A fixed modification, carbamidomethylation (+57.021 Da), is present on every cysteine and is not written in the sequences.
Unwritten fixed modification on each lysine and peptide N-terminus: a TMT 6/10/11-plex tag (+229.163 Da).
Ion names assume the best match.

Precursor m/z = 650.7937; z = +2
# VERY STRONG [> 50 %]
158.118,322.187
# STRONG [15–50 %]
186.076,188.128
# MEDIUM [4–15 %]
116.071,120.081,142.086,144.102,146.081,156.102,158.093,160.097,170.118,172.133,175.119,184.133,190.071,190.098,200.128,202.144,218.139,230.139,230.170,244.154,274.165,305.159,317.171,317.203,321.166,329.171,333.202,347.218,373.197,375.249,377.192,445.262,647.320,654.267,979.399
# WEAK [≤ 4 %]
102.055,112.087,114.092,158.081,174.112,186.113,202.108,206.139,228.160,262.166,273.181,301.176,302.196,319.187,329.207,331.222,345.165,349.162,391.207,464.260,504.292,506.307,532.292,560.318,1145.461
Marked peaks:
ion	m/z
imm(R-17)	112.087
imm(F)	120.081
y1-17	158.093
y1	175.119
whole tag	230.170
y2-17	305.159
b1	317.203
y2	322.187
b2	445.262
b3	532.292
b4	647.320
y5	654.267
b7	979.399
Assignment: SQSDCGDFR
How sure: confident
Modified residues: only the fixed ones; Calculated mass: 1299.5717 Da; Error: +0.9 ppm; Explained intensity: 27%; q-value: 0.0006; From protein: CapZ-interacting protein (Rcsd1, Q3UZA1); Location: 177-185; Protein's organism: Mus musculus; Neutral mass: 1299.573 Da; Order not shown by the fragments: C5-D7

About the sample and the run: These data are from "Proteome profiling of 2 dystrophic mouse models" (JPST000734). Sample organism: Mus musculus. Conditions of this sample: strain: C57BL/6 background; material: tibialis anterior muscle; health: mixed: healthy and Duchenne muscular dystrophy models; multiplexed genotypes: wild type, mdx, mdx52 (3 mice each); fraction: IEF fraction 22. Digestion of the proteins employed trypsin. For these measurements the instrument was Q Exactive and fragmentation was done by HCD.